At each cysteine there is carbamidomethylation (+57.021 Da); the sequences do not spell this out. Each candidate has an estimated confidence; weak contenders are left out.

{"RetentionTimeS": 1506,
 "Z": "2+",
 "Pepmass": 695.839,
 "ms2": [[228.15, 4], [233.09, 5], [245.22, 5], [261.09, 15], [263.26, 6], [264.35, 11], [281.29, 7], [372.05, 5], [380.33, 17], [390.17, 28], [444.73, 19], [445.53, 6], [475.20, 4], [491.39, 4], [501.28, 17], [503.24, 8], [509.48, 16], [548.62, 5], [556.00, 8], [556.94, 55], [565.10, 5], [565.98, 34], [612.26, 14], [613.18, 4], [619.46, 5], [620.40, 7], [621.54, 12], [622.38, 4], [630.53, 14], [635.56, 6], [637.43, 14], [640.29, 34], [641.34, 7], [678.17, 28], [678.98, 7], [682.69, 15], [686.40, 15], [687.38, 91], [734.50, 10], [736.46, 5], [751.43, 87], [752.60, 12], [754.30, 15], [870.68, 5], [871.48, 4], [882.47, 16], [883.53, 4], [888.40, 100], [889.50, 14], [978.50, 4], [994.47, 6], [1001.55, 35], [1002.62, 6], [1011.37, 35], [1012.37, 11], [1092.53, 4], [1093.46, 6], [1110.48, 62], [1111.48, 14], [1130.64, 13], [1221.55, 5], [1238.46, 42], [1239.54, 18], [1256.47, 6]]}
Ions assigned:
* 281.29 = y2 +QK[Label:13C(6)]
* 380.33 = y3 +V
* 509.48 = y4 +E
* 637.43 = y5 +Q
* 751.43 = y6 +N
* 888.40 = y7 +H
* 444.73 = y7²⁺
* 1001.55 = y8 +L
* 501.28 = y8²⁺
* 1130.64 = y9 +E
* 565.98 = y9²⁺
* 630.53 = y10²⁺ +E
* 261.09 = b2 +ME
* 390.17 = b3 +E
* 503.24 = b4 +L
* 640.29 = b5 +H
* 754.30 = b6 +N
* 882.47 = b7 +Q
* 1011.37 = b8 +E
* 1110.48 = b9 +V
* 1238.46 = b10 +Q
* 263.26 = y2-H2O
* 491.39 = y4-H2O
* 619.46 = y5-H2O
* 620.40 = y5-NH3
* 556.94 = y9-H2O²⁺
* 621.54 = y10-H2O²⁺
* 372.05 = b3-H2O
* 736.46 = b6-H2O
* 994.47 = b8-NH3
* 1092.53 = b9-H2O
* 1093.46 = b9-NH3
* 1221.55 = b10-NH3
* 233.09 = a2
* 475.20 = a4
* 612.26 = a5
* 641.34 = b5 13C
* 752.60 = y6 13C
* 883.53 = b7 13C
* 889.50 = y7 13C
* 1002.62 = y8 13C
* 1012.37 = b8 13C
* 1111.48 = b9 13C
* 1239.54 = b10 13C
Interpretation: MEELHNQEVQK[Label:13C(6)]
Estimated probability: 99%
Mods: a heavy SILAC label on K11; Share of listed intensity explained: 78%; Organism: Mus musculus; Measured neutral mass: 1389.663 Da

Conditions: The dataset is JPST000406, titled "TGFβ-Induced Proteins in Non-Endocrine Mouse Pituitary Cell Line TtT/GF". Sampled organism(s): Mus musculus. Conditions of this sample: strain: TtT/GF; material: cultured cells; silac mix: vehicle (light) and SB431542 TGFβ receptor I inhibitor (heavy); fraction: fraction 4. Digested with trypsin. Which instrument? LTQ Orbitrap. The fragment scans are low resolution (about ±0.5 m/z).